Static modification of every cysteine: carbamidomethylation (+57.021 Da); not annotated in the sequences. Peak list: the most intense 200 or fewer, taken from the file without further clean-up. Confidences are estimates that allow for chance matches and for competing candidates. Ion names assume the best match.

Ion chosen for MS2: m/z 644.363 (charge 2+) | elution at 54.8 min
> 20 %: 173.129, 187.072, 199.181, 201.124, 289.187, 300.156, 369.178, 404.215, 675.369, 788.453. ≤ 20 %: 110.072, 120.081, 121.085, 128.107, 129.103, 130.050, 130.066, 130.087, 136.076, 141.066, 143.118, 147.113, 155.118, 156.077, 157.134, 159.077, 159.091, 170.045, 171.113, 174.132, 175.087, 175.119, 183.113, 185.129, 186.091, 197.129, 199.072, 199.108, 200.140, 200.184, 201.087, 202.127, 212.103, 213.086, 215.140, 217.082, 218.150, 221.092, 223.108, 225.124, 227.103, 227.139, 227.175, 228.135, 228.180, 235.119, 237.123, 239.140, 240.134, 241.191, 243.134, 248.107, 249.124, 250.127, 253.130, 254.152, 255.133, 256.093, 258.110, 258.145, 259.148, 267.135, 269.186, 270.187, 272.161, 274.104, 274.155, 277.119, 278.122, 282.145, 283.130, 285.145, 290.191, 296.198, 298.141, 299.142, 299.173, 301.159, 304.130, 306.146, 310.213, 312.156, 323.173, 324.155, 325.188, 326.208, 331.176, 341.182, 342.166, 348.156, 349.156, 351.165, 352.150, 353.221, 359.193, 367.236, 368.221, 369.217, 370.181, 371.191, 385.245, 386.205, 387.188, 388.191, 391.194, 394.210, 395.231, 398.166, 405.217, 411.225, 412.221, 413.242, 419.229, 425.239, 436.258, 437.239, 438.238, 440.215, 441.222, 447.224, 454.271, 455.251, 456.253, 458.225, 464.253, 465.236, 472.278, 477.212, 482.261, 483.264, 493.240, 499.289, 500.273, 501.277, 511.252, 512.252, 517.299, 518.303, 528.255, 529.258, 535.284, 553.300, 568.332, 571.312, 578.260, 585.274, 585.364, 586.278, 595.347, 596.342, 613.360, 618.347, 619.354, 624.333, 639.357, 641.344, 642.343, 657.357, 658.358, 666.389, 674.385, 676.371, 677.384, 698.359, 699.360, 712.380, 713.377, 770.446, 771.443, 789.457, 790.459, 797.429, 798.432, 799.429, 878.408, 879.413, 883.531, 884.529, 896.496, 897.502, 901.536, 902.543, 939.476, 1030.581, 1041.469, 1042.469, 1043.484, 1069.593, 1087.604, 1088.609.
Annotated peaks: 147.113 (y1 +K); 218.150 (y2 +A); 289.187 (y3 +A); 404.215 (y4 +N(+0.98)); 517.299 (y5 +L); 618.347 (y6 +T); 675.369 (y7 +G); 788.453 (y8 +I); 901.536 (y9 +L); 1030.581 (y10 +E); 1087.604 (y11 +G); 201.124 (b2 +SL); 258.145 (b3 +G); 387.188 (b4 +E); 500.273 (b5 +L); 613.360 (b6 +I); 129.103 (y1-18); 130.087 (y1-17); 200.140 (y2-18); 272.161 (y3-17); 386.205 (y4-18); 657.357 (y7-18); 770.446 (y8-18); 883.531 (y9-18); 1069.593 (y11-18); 183.113 (b2-18); 240.134 (b3-18); 369.178 (b4-18); 482.261 (b5-18); 595.347 (b6-18); 173.129 (a2); 359.193 (a4); 472.278 (a5); 585.364 (a6); 141.066 (internal GT-18); 143.118 (internal LG-28); 159.077 (internal GT); 171.113 (internal LG); 187.072 (internal GE); 197.129 (internal TL-18); 199.181 (internal LI-28); 215.140 (internal TL); 225.124 (internal EL-18); 227.175 (internal LI); 243.134 (internal EL); 258.110 (internal N(+0.98)AA); 282.145 (internal LGE-18); 300.156 (internal LGE); 371.191 (internal LN(+0.98)AA); 385.245 (internal LIGT); 413.242 (internal LGEL); 174.132 (a2 M+1); 200.184 (internal LI-28 M+1); 202.127 (b2 M+1); 228.180 (internal LI M+1); 259.148 (b3 M+1); 290.191 (y3 M+1); 301.159 (internal LGE M+1); 370.181 (b4-18 M+1); 388.191 (b4 M+1); 405.217 (y4 M+1); 483.264 (b5-18 M+1); 501.277 (b5 M+1); 518.303 (y5 M+1); 619.354 (y6 M+1); 658.358 (y7-18 M+1); 676.371 (y7 M+1); 771.443 (y8-18 M+1); 789.457 (y8 M+1); 790.459 (y8 M+2); 884.529 (y9-18 M+1); 902.543 (y9 M+1); 1088.609 (y11 M+1)
Best hit: SLGELIGTLN(+0.98)AAK (confidence 99%)
Formula: C56H98N14O20 | Intensity explained: 67% | Bonds covered: 11 of 12 | Stretches of unproven order: S1-L2

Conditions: The specimen is from Homo sapiens. These are HCD spectra.